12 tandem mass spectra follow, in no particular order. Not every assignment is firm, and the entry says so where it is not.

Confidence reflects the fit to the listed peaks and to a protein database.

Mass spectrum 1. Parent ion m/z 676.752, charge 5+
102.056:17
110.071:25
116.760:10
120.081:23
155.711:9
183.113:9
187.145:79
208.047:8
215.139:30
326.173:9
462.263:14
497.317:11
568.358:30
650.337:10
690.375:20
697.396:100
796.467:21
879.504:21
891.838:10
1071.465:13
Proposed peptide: RLNLAEVTLTLDNDDHFLPIDFHEVSVTR - 0.90
Peaks accounted for: 697.396 (b6) | 187.145 (int. TL-CO) | 568.358 (b5) | 215.139 (int. TL) | 110.071 (immonium H) | 120.081 (immonium F) | 796.467 (b7) | 879.504 (b8-H2O) | 690.375 (y6) | 102.056 (immonium E) | 462.263 (y4) | 497.317 (b4) | 650.337 (y11²⁺)

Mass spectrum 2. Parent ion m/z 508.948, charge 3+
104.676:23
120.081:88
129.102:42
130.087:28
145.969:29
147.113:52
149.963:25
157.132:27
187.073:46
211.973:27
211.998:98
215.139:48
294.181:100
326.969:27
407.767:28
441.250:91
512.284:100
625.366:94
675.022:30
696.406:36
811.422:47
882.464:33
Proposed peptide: ITELSVADALAFFK - 0.99
Peaks accounted for: 512.284 (y4) | 294.181 (y2) | 625.366 (y5) | 441.250 (y3) | 120.081 (immonium F) | 147.113 (y1) | 215.139 (b2) | 811.422 (y7) | 187.073 (int. AD) | 129.102 (y1-H2O) | 696.406 (y6) | 882.464 (y8) | 130.087 (y1-NH3)

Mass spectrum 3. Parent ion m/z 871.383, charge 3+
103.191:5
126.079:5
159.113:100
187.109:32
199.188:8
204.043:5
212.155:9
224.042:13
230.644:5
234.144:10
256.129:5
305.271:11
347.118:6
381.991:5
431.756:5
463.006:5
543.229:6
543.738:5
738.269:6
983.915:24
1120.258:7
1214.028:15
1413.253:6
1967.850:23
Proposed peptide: SVSSGDLGIDTDEDQKQSEEEESK - 0.60
Peaks accounted for: 159.113 (a2) | 187.109 (b2) | 983.915 (y17²⁺) | 234.144 (y2) | 347.118 (int. SSGD) | 256.129 (b3-H2O)

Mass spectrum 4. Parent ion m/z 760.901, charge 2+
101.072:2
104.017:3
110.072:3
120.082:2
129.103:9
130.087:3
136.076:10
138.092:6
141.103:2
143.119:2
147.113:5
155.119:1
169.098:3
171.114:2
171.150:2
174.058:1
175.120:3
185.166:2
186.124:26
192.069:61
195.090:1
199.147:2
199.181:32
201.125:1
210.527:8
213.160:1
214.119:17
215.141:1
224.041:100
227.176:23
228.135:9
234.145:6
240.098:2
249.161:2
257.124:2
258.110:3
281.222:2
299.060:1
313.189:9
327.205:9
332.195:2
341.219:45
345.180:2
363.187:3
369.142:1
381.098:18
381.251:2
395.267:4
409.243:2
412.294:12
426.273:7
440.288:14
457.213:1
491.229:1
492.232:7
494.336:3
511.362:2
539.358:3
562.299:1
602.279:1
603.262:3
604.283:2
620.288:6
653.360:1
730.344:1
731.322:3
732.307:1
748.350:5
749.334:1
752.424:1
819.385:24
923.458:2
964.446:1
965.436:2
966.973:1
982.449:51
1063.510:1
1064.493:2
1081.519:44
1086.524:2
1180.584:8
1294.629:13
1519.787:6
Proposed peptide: LLNVVYAQQEESK - 0.99
Peaks accounted for: 982.449 (y8) | 341.219 (b3) | 1081.519 (y9) | 199.181 (a2) | 186.124 (int. NV-CO) | 819.385 (y7) | 227.176 (b2) | 214.119 (int. NV) | 440.288 (b4) | 1294.629 (y11) | 412.294 (a4) | 136.076 (immonium Y) | 228.135 (int. LN) | 327.205 (int. LNV) | 313.189 (int. NVV) | 129.103 (y1-H2O) | 1180.584 (y10) | 426.273 (int. LNVV) | 492.232 (y4) | 620.288 (y5) | 234.145 (y2) | 147.113 (y1) | 748.350 (y6) | 731.322 (y6-NH3) | 603.262 (y5-NH3) | 363.187 (y3) | 130.087 (y1-NH3) | 539.358 (b5) | 258.110 (int. QE) | 511.362 (a5) | 257.124 (int. QQ) | 101.072 (immonium Q) | 240.098 (int. QE-H2O) | 1064.493 (y9-NH3) | 345.180 (y3-H2O) | 730.344 (y6-H2O) | 964.446 (y8-H2O) | 1063.510 (y9-H2O) | 602.279 (y5-H2O) | 491.229 (int. YAQQ)

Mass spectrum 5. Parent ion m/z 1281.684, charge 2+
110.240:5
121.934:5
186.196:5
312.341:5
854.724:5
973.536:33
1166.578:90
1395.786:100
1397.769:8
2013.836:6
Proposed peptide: LEIVRESDAILREEIANHGLER - 0.60
Peaks accounted for: 1395.786 (b12)

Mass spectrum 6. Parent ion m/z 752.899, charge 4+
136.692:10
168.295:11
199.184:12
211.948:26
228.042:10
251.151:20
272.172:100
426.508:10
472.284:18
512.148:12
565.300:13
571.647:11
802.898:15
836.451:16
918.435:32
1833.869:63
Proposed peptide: HLLTDVHQPYGTEINDILLSALGLTM(ox)K - 0.60
Peaks accounted for: 1833.869 (b16) | 251.151 (b2) | 836.451 (y8) | 802.898 (b14²⁺) | 565.300 (y5)

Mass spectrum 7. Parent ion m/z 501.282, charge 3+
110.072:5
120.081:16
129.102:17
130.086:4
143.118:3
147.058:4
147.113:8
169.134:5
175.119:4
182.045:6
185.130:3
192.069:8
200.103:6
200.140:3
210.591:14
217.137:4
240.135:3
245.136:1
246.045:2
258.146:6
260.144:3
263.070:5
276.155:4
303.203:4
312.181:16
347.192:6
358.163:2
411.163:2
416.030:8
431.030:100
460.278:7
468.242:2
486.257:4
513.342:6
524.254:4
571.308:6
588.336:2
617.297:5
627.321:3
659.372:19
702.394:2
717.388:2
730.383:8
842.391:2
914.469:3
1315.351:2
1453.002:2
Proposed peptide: IMKDELIAQLAEK - 0.99
Peaks accounted for: 659.372 (y6) | 129.102 (y1-H2O) | 730.383 (b6) | 147.113 (y1) | 460.278 (y4) | 347.192 (y3) | 571.308 (y5-NH3) | 258.146 (y2-H2O) | 617.297 (b5) | 217.137 (a2) | 486.257 (int. KDEL) | 130.086 (y1-NH3) | 276.155 (y2) | 588.336 (y5) | 358.163 (int. DEL) | 245.136 (b2)

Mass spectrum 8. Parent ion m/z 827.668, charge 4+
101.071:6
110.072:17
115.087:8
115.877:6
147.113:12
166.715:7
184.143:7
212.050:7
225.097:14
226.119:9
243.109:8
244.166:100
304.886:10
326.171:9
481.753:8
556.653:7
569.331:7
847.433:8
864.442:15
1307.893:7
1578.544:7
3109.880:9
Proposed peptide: HSKPTQANPQGGISNQEAPIHVSNVM(ox)PLDPK - 0.60
Peaks accounted for: 244.166 (y2) | 110.072 (immonium H) | 864.442 (b8) | 225.097 (b2) | 147.113 (y1) | 326.171 (int. PLD) | 226.119 (int. PQ) | 243.109 (int. NQ) | 569.331 (y5) | 101.071 (immonium Q)

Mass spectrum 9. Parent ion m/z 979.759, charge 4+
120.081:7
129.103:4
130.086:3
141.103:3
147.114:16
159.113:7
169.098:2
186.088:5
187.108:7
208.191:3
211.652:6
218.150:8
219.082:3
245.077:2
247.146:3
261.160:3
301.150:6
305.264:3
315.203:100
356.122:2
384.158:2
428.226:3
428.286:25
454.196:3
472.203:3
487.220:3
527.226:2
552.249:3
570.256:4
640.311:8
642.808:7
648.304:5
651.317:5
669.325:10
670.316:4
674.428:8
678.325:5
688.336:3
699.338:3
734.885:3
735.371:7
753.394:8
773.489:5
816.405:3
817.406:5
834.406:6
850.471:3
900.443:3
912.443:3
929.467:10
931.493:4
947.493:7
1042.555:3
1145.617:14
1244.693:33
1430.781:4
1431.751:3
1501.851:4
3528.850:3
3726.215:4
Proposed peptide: SVNADTVFILPNNSNIIM(ox)AANQAASVVDEQVFVIPAK - 0.90
Peaks accounted for: 315.203 (y3) | 1244.693 (y11) | 428.286 (y4) | 147.114 (y1) | 1145.617 (y10) | 929.467 (b9-H2O) | 669.325 (b7-H2O) | 640.311 (int. PNNSNI) | 218.150 (y2) | 674.428 (y6) | 120.081 (immonium F) | 159.113 (a2) | 947.493 (b9) | 187.108 (b2) | 301.150 (b3) | 834.406 (b8) | 186.088 (int. NA) | 773.489 (y7) | 570.256 (b6-H2O) | 1430.781 (y13) | 129.103 (y1-H2O) | 1501.851 (y14) | 670.316 (b7-NH3) | 472.203 (int. VDEQ) | 130.086 (y1-NH3) | 1042.555 (b10-H2O) | 219.082 (int. M(ox)A) | 816.405 (b8-H2O) | 487.220 (b5) | 261.160 (int. FI) | 247.146 (int. VF) | 245.077 (int. DE) | 527.226 (int. PNNSN) | 169.098 (b2-H2O)

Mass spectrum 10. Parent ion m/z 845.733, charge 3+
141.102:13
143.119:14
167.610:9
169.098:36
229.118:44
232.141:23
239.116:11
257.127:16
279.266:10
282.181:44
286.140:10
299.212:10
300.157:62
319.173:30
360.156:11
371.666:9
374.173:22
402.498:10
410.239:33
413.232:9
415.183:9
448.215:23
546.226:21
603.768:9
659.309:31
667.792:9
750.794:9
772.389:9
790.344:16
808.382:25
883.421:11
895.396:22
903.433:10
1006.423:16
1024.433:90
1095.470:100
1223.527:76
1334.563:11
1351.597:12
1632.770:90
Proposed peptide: IDAVEMLM(ox)PALQQAETW(ox)QESGR - 0.40; alternatively IDAVEM(ox)LM(ox)PALQQAETWQESGR - 0.35; alternatively IDAVEMLMP(ox)ALQQAETW(ox)QESGR - 0.10
Same sequence; the site is what is uncertain.
Peaks accounted for, taking the likeliest candidate: 300.157 (b3) | 282.181 (int. PAL) | 229.118 (b2) | 410.239 (int. PALQ) | 659.309 (b6) | 319.173 (y3) | 448.215 (y4) | 232.141 (y2) | 374.173 (int. EML) | 286.140 (int. DAV) | 772.389 (b7) | 415.183 (int. DAVE)

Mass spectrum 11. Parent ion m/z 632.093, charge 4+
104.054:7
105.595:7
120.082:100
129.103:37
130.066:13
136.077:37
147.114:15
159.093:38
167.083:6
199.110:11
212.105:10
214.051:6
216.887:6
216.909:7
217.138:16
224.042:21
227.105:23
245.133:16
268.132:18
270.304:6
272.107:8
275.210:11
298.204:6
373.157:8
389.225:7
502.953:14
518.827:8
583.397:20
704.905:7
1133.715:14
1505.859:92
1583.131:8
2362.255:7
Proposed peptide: MLLGEDTFLPC[+71.0371]TPHGIVELLKK - 0.90
Peaks accounted for: 120.082 (immonium F) | 1505.859 (y13) | 129.103 (y1-H2O) | 217.138 (a2) | 245.133 (b2) | 147.114 (y1) | 1133.715 (y10) | 275.210 (y2) | 199.110 (int. TP) | 518.827 (y9²⁺) | 373.157 (int. PC[+71.0371]T) | 272.107 (int. PC[+71.0371]) | 104.054 (immonium M) | 704.905 (y12²⁺)

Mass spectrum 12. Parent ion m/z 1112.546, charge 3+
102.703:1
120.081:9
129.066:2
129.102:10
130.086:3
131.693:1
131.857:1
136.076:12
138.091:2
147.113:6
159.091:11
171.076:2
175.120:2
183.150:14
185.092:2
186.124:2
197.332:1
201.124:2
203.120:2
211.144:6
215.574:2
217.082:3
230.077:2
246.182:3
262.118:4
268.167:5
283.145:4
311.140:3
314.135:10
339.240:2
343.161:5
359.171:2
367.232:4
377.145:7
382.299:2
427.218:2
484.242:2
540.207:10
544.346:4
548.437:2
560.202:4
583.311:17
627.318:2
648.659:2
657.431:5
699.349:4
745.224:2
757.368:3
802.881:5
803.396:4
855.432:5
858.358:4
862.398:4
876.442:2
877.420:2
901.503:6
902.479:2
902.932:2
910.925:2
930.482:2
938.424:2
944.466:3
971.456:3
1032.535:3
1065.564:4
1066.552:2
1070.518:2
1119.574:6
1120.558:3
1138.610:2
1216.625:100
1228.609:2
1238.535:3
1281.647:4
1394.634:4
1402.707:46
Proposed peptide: TDPIGVGKDGQNVYFNDIWPSMDEINALVK - 0.99
Peaks accounted for: 1216.625 (y11) | 1402.707 (y12) | 583.311 (b6) | 183.150 (int. PI-CO) | 136.076 (immonium Y) | 159.091 (immonium W) | 540.207 (int. YFND) | 314.135 (b3) | 129.102 (y1-H2O) | 120.081 (immonium F) | 377.145 (int. FND) | 211.144 (int. PI) | 1119.574 (y10) | 147.113 (y1) | 901.503 (y8) | 657.431 (y6) | 343.161 (int. NDI) | 268.167 (int. PIG) | 262.118 (int. FN) | 1281.647 (b13) | 560.202 (int. PSMDE) | 283.145 (int. YF-CO) | 367.232 (int. PIGV) | 544.346 (y5) | 130.086 (y1-NH3) | 217.082 (b2) | 1032.535 (y9) | 311.140 (int. YF) | 246.182 (y2) | 910.925 (b17²⁺) | 427.218 (b4) | 185.092 (int. PS) | 484.242 (b5) | 230.077 (int. ND) | 186.124 (int. GK)

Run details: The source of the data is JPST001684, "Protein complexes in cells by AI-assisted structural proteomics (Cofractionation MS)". Organism of origin: Bacillus subtilis subsp. subtilis str. 168. Protease for the digest: trypsin. Mass spectrometer used: Q Exactive.